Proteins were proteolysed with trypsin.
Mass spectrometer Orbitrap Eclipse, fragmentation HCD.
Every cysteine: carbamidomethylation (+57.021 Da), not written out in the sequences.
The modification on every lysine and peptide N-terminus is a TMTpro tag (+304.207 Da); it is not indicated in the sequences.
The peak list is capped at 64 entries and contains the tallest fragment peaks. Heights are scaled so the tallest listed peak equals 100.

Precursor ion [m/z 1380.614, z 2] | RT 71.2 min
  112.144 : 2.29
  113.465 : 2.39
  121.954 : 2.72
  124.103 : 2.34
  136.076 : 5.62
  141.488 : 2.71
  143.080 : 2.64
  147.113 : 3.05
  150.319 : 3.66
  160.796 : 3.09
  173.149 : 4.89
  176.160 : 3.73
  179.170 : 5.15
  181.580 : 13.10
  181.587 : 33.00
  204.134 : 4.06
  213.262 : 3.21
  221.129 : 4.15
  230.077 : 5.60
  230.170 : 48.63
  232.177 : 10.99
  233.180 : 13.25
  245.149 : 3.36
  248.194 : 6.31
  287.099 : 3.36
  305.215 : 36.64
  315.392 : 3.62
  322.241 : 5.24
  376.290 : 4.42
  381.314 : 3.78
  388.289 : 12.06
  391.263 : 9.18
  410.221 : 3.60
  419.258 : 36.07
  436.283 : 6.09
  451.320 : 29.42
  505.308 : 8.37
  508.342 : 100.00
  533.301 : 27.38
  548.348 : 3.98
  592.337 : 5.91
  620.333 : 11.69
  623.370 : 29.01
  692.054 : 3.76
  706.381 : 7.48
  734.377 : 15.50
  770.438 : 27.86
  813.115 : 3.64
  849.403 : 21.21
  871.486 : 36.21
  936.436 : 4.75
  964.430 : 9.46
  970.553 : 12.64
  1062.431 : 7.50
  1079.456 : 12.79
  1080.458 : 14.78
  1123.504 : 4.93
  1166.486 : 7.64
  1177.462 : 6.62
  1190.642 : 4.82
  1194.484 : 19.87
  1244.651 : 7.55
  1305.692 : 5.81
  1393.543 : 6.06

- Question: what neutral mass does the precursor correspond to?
  (m/z − 1.00728) × 2 = 2759.213 Da.

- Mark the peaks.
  [(451.320, "y1"), (508.342, "y2"), (623.370, "y3"), (770.438, "y4"), (871.486, "y5"), (970.553, "y6"), (1190.642, "y8"), (419.258, "b1"), (533.301, "b2"), (620.333, "b3"), (734.377, "b4"), (849.403, "b5"), (964.430, "b6"), (1079.456, "b7"), (1194.484, "b8"), (1062.431, "b7-NH3"), (1177.462, "b8-NH3"), (391.263, "a1"), (505.308, "a2"), (592.337, "a3"), (706.381, "a4"), (936.436, "a6"), (1166.486, "a8"), (230.077, "int ND"), (287.099, "int DNG"), (136.076, "imm. Y"), (305.215, "tag ion"), (1080.458, "b7 13C")]

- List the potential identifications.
  NNSNDDDDM(ox)DNGYVTFDGK (99%)

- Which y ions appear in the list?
  y1, y2, y3, y4, y5, y6 and y8.

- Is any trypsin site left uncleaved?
  The peptide contains none.

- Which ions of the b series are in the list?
  b1, b2, b3, b4, b5, b6, b7 and b8.